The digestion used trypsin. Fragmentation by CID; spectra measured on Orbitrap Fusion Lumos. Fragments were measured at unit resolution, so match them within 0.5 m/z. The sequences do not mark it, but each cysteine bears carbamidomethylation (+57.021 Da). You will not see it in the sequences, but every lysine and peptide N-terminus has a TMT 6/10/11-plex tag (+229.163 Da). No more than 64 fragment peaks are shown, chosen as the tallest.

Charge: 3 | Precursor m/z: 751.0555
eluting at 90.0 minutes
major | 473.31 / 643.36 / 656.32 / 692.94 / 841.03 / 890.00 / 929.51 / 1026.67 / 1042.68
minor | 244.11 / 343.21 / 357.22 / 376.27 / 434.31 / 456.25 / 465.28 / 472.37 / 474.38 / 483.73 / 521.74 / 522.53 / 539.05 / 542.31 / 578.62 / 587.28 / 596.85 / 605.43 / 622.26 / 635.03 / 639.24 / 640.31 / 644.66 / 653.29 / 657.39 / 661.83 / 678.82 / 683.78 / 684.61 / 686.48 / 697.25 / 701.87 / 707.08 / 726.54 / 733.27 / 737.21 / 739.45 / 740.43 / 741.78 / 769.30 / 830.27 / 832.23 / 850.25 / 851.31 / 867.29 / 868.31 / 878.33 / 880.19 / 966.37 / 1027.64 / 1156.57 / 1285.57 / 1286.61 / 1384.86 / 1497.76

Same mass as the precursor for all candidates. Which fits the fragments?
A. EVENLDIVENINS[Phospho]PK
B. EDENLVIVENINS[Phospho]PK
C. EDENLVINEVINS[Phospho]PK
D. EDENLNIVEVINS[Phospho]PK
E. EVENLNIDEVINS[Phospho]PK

Choice C, EDENLVINEVINS[Phospho]PK.

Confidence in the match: 0.99
Matched peaks:
376.27 → y1
434.31 → y5 2+
465.28 → b6 2+
473.31 → y2
483.73 → y6 2+
521.74 → b7 2+
542.31 → y3-H3PO4
605.43 → y8 2+
622.26 → y3-H2O
640.31 → y3
643.36 → b9 2+
656.32 → y4-H3PO4
657.39 → y4-H3PO4 M+1
661.83 → y9 2+
692.94 → b10 2+
737.21 → y4-NH3
830.27 → b5
841.03 → b13-H3PO4 2+
867.29 → y5
868.31 → y5 M+1
929.51 → b6
1042.68 → b7
1156.57 → b8
1285.57 → b9
1286.61 → b9 M+1
1384.86 → b10
1497.76 → b11